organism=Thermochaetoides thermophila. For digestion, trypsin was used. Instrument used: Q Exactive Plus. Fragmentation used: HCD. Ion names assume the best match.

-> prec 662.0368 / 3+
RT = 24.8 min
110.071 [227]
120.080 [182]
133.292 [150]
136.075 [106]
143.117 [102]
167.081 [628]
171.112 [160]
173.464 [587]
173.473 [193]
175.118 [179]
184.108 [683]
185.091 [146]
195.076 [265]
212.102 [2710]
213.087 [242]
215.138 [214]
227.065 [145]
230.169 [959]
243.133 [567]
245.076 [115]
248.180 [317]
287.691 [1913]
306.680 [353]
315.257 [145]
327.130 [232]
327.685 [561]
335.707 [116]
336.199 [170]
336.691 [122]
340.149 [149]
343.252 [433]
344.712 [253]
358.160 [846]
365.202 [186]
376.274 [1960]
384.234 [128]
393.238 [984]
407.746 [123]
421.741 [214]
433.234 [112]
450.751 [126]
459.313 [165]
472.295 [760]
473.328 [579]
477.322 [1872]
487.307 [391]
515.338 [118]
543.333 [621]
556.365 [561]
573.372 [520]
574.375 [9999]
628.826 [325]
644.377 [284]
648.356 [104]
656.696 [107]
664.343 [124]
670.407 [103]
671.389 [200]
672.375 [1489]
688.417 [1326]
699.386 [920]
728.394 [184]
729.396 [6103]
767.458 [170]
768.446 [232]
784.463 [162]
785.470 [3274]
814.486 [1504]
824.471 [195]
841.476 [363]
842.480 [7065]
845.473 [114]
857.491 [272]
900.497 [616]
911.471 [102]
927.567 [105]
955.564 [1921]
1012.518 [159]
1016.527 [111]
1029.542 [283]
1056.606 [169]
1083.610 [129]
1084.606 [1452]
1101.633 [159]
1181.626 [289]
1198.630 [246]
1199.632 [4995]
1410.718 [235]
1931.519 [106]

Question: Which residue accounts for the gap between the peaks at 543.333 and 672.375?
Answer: They sit 129.042 apart, and that matches glutamate (E) (residue mass 129.043).

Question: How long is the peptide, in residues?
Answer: Peptide length = 14 residues.

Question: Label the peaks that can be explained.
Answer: 376.274 y1 +K(+229.16); 477.322 y2 +T; 574.375 y3 +P; 287.691 y3²⁺; 688.417 y4 +N; 344.712 y4²⁺; 785.470 y5 +P; 393.238 y5²⁺; 900.497 y6 +D; 450.751 y6²⁺; 1029.542 y7 +E; 343.252 b1 +(+229.16)-L; 472.295 b2 +E; 543.333 b3 +A; 672.375 b4 +E; 729.396 b5 +G; 842.480 b6 +I; 955.564 b7 +L; 1084.606 b8 +E; 1199.632 b9 +D; 1410.718 b11 +PN; 459.313 y2-H2O; 556.365 y3-H2O; 670.407 y4-H2O; 671.389 y4-NH3; 335.707 y4-H2O²⁺; 336.199 y4-NH3²⁺; 767.458 y5-H2O; 768.446 y5-NH3; 384.234 y5-H2O²⁺; 1012.518 y7-NH3; 648.356 y10-NH3²⁺; 824.471 b6-H2O; 1181.626 b9-H2O; 315.257 a1; 515.338 a3; 644.377 a4; 814.486 a6; 927.567 a7; 1056.606 a8; 143.117 internal GI-CO; 171.112 internal GI; 184.108 internal PN-CO; 185.091 internal DP-CO; 212.102 internal PN; 213.087 internal DP; 215.138 internal LE-CO; 227.065 internal ED-H2O; 243.133 internal LE; 245.076 internal ED; 327.130 internal DPN; 340.149 internal LED-H2O; 358.160 internal LED; 230.169 cleaved tag

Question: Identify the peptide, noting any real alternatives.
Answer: (+229.16)-LEAEGILEDPNPTK(+229.16)
Reliability: high, 99%
Runners-up: none in contention